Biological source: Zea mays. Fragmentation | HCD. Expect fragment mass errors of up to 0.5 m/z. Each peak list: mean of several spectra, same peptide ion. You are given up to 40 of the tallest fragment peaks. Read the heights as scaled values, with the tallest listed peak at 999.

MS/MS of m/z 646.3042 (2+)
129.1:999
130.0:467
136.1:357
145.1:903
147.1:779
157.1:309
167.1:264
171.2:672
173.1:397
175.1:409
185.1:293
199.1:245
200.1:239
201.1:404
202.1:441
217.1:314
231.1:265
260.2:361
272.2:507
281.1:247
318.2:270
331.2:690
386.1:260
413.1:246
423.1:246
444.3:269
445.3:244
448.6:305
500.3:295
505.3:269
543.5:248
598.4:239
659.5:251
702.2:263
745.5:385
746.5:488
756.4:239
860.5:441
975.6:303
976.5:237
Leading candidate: SGGDDDSDVIALK (confidence 99%)
Chemical formula: C52H86N14O24
Matched intensity: 42%
Cleavages seen: 10 of 12
Stretches of unproven order: S1-G2, S7-D8
Peak identities: y(1)-H2O 129.1, b(2) 145.1, y(1) 147.1, b(3)-NH3 185.1, b(3) 202.1, y(2) 260.2, y(3) 331.2, y(4) 444.3, y(5) 543.5, y(7) 745.5, y(8) 860.5, y(9) 975.6, y(9) 13C 976.5